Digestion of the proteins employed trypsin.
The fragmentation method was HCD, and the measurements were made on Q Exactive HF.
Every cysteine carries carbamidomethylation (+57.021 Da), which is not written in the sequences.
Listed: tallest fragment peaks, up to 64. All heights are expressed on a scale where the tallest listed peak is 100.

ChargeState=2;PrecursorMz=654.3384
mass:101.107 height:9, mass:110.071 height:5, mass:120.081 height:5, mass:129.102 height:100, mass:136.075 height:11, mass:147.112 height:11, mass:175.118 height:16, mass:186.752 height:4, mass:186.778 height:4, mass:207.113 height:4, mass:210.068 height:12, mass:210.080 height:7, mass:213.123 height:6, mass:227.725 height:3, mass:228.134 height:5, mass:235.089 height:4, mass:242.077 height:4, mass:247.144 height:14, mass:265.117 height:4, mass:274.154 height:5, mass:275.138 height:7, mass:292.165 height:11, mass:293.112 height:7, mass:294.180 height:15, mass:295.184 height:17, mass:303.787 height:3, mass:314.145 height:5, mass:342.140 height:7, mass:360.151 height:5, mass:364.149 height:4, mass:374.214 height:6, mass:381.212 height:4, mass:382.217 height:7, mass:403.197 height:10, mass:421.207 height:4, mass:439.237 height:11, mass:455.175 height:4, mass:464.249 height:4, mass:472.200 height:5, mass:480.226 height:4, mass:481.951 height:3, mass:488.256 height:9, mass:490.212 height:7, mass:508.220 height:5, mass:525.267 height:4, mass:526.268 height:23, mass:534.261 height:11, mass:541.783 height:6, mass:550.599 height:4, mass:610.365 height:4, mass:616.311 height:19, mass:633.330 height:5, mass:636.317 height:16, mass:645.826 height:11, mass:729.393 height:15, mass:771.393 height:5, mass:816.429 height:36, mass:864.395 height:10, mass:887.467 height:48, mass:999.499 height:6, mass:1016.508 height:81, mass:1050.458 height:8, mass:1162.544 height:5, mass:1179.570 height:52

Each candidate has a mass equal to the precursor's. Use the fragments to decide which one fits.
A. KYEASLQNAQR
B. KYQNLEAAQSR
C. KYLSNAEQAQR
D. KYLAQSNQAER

Pick A, KYEASLQNAQR.

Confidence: almost certain, 99%
Assigned peaks:
175.118 → y1
374.214 → y3
488.256 → y4
616.311 → y5
729.393 → y6
816.429 → y7
887.467 → y8
1016.508 → y9
1179.570 → y10
292.165 → b2
421.207 → b3
1162.544 → y10-NH3
274.154 → b2-H2O
275.138 → b2-NH3
403.197 → b3-H2O
101.107 → a1
645.826 → precursor-NH3++
265.117 → int YE-CO
293.112 → int YE
314.145 → int QNA
364.149 → int YEA
136.075 → imm(Y)